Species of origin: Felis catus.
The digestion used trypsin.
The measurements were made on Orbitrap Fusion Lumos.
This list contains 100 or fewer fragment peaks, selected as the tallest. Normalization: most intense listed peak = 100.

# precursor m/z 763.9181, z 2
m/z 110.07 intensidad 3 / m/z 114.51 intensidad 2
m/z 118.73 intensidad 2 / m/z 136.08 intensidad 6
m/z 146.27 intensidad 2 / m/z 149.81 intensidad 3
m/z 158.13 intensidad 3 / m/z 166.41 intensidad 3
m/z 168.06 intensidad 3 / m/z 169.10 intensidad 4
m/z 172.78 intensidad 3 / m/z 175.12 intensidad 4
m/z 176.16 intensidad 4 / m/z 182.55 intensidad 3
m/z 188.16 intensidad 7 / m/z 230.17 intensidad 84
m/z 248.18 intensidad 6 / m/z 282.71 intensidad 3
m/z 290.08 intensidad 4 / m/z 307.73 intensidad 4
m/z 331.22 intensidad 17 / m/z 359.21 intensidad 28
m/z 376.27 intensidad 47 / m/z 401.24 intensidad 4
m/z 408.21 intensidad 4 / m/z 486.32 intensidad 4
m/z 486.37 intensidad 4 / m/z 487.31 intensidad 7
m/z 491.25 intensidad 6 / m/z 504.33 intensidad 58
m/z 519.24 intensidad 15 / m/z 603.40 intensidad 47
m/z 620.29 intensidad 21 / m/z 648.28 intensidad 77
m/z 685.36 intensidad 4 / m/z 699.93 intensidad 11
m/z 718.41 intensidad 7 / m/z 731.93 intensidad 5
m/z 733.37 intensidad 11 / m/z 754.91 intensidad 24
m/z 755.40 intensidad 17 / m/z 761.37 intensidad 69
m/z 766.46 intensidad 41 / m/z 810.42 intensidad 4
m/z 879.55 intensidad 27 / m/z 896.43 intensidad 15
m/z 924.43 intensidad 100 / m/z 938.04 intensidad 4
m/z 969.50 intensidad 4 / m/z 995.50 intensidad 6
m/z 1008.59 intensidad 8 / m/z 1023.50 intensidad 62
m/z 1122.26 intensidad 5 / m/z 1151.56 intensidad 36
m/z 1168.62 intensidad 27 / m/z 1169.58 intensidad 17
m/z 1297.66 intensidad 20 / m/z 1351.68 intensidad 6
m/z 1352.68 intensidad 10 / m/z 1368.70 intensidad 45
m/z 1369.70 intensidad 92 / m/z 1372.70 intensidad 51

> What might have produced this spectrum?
{"[+229.1629]-EC[+57.0215]ELYVQK[+229.1629]": "high, 99%"}

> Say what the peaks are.
mz,ion
136.08,immonium Y
230.17,intact tag
290.08,C[+57.0215]E internal
331.22,a1
359.21,b1
376.27,y1
486.32,y2-H2O
487.31,y2-NH3
491.25,a2
504.33,y2
519.24,b2
603.40,y3
620.29,a3
648.28,b3
733.37,a4
754.91,prec-H2O++
755.40,prec-NH3++
761.37,b4
766.46,y4
879.55,y5
896.43,a5
924.43,b5
995.50,a6
1008.59,y6
1023.50,b6
1151.56,b7
1168.62,y7

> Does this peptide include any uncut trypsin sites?
Count: 0.